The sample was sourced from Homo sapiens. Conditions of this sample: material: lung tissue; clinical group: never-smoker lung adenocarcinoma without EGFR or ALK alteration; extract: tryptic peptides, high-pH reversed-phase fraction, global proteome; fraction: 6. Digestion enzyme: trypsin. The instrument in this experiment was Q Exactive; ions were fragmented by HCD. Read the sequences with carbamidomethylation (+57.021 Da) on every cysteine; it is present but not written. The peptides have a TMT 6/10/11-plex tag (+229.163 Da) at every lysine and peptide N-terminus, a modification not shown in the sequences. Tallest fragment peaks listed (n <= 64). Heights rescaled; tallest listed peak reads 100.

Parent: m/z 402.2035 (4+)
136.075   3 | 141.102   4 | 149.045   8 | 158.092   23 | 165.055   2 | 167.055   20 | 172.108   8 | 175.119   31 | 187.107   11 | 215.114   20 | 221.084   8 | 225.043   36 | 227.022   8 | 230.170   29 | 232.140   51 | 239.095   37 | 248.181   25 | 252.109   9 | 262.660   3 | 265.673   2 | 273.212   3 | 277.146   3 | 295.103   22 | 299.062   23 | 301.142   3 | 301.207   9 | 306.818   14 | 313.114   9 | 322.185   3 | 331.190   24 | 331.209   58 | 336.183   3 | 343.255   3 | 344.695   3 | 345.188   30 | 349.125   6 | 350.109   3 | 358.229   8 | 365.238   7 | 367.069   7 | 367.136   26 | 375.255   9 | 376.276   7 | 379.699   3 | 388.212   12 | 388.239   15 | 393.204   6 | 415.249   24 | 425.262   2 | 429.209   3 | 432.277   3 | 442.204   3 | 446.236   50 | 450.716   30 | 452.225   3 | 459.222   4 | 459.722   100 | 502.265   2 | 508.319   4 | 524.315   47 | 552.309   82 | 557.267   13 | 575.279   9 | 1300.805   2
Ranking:
1. AGGHHNDLEDVGR, confident, 99%
Chemical formula: C63[13C]4H105N22[15N]O23 | Theoretical neutral mass: 1604.7858 Da | Share of listed intensity explained: 66% | Bonds covered: 11 of 12 | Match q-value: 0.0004 | Taxon: Homo sapiens | Precursor neutral mass: 1604.785 Da
Assigned peaks:
mz,ion
175.119,y1+
232.140,y2+
331.209,y3+
446.236,y4+
575.279,y5+
459.222,y8++
301.207,b1+
358.229,b2+
415.249,b3+
552.309,b4+
345.188,b5++
459.722,b7++
306.818,b7+++
158.092,y1-NH3+
215.114,y2-NH3+
429.209,y4-NH3+
557.267,y5-H2O+
336.183,b5-H2O++
393.204,b6-H2O++
450.716,b7-H2O++
273.212,a1+
524.315,a4+
252.109,internal HN
367.136,internal HND
230.170,tag ion